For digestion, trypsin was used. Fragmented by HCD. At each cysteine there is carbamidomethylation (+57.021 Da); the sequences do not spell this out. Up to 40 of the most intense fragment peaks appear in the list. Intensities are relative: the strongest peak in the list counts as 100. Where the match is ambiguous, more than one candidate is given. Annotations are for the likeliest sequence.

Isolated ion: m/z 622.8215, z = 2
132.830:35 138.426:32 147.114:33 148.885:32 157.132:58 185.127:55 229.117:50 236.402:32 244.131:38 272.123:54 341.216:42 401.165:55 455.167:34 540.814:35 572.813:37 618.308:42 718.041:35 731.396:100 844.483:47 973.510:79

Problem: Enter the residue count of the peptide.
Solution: Its length is 11 residues.

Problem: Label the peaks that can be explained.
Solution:
147.11	y1
229.12	internal VE
244.13	a3
272.12	b3
341.22	internal IIN
401.17	b4
618.31	y5
731.40	y6
844.48	y7
973.51	y8

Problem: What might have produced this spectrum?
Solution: DGVEIINLEDK (prob. 0.99)